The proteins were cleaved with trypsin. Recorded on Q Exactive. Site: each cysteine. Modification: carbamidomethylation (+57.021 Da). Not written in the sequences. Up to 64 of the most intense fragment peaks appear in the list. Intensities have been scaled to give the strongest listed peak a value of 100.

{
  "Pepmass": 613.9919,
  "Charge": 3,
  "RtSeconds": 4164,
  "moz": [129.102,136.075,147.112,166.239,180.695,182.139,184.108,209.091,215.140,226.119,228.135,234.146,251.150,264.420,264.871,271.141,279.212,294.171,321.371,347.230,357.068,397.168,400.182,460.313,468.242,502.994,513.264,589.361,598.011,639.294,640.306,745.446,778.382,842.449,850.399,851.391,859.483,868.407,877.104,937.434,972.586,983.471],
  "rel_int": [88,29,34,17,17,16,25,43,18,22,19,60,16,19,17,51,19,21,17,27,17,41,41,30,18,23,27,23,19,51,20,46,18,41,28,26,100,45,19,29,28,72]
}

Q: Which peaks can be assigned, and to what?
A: 147.11 [y1 +K], 234.15 [y2 +S], 347.23 [y3 +I], 460.31 [y4 +L], 589.36 [y5 +E], 745.45 [y6 +K(+27.99)], 859.48 [y7 +N], 972.59 [y8 +L], 397.17 [b3 +MQH], 639.29 [b5 +LE], 868.41 [b7 +QT], 129.10 [y1-H2O], 842.45 [y7-NH3], 850.40 [b7-H2O], 215.14 [internal TL], 228.14 [internal LN], 251.15 [internal HL], 271.14 [internal NK(+27.99)], 400.18 [internal NK(+27.99)E]

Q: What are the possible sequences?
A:
- MQHLEQTLNK(+27.99)ELISK, probable

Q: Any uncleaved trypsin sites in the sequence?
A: Zero.